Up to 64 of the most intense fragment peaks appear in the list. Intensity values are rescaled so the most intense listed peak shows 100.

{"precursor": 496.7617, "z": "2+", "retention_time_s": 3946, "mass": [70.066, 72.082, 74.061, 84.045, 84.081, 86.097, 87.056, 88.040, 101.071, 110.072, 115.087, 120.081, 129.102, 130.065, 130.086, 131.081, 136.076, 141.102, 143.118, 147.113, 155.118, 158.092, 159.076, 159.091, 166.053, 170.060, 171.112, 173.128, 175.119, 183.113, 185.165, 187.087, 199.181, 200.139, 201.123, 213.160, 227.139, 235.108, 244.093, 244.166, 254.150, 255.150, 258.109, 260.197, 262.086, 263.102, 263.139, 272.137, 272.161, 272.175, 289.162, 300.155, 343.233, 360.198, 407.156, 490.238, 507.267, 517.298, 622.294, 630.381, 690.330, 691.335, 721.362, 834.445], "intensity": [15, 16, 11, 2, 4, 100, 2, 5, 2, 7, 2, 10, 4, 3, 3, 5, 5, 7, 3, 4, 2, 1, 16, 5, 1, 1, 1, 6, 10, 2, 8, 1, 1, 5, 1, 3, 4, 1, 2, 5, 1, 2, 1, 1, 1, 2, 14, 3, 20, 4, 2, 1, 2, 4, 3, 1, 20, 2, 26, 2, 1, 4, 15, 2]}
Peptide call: TGLVDFANR
Reliability: 99%
Elemental formula: C43H69N13O14 | Error: +0.2 ppm
What each peak is: y1 175.119; y2 289.162; y3 360.198; y4 507.267; y5 622.294; y6 721.362; y7 834.445; b2 159.076; b3 272.161; y1-NH3 158.092; y2-NH3 272.137; y4-NH3 490.238; b3-H2O 254.150; a1 74.061; a2 131.081; a3 244.166; internal GL-CO 143.118; internal GL 171.112; internal LV-CO 185.165; internal LV 213.160; internal DF-CO 235.108; internal DF 263.102; imm(V) 72.082; imm(L/I) 86.097; imm(N) 87.056; imm(D) 88.040; imm(F) 120.081

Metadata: The analysed material came from Dicentrarchus labrax. Recorded for this sample: material: liver; time: 85 days of feeding. enzyme=trypsin. The peptides were measured on Q Exactive.